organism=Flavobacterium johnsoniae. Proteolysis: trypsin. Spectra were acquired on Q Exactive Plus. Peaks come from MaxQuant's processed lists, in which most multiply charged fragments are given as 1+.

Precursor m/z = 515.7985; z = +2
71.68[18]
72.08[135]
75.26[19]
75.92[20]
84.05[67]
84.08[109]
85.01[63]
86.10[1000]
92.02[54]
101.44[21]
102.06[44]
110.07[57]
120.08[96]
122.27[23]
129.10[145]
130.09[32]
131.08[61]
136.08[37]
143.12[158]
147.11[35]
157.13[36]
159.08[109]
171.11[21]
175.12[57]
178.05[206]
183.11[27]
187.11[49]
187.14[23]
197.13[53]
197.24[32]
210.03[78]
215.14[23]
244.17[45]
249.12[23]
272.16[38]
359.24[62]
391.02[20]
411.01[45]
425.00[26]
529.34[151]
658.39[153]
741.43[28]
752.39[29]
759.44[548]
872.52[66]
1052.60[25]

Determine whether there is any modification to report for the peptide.
Negative.

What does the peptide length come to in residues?
10 amino acid residues.

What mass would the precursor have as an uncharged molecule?
Result 1029.582 Da; calc: (m/z − 1.00728) × 2.

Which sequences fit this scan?
SAITEGLALR (prob. 99%)

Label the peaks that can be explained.
86.10 is imm L/I, 759.44 is y(7), 143.12 is int(GL-CO), 658.39 is y(6), 529.34 is y(5), 159.08 is b(2), 84.05 is imm E-H2O, 872.52 is y(8), 359.24 is y(3), 131.08 is a(2), 175.12 is y(1), 197.13 is int(IT-H2O), 244.17 is a(3), 102.06 is imm E, 272.16 is b(3), 741.43 is y(7)-H2O, 215.14 is int(IT), 187.14 is int(IT-CO), 171.11 is int(GL)